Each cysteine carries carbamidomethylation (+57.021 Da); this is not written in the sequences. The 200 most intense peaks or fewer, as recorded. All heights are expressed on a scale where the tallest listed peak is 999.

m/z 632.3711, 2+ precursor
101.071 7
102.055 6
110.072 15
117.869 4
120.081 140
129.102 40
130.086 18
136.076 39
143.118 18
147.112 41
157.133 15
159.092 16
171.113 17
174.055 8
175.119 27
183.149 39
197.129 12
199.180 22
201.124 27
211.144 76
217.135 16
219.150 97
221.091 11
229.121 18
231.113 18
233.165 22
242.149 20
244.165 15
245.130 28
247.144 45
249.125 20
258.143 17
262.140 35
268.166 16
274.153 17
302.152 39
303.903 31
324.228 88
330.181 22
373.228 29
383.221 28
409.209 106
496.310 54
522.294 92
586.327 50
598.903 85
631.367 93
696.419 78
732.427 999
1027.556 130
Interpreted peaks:
120.081  imm F
129.102  y1-H2O
130.086  y1-NH3
147.112  y1
183.149  int LP-CO
211.144  int LP
219.150  a2
231.113  int FT-H2O
247.144  b2
249.125  int FT
262.140  y2
324.228  int LPL
330.181  b3-H2O
409.209  y3
522.294  y4
586.327  int PLLFD
732.427  y6
First choice: VFTALPLLFDK, confident, 99%
PTMs: none; Share of listed intensity explained: 66%; Cleavages seen: 6 of 10; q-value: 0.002; Observed mass: 1262.728 Da

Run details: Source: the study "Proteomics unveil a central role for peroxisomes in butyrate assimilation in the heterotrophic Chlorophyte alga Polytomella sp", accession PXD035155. Organism(s): Polytomella sp. SAG 198.80. Conditions of this sample: strain: SAG 198.80; material: cells; medium: HAP medium with acetate (1 gC/L); time: exponential growth phase. The digest was prepared with trypsin. Data were collected on Q Exactive HF.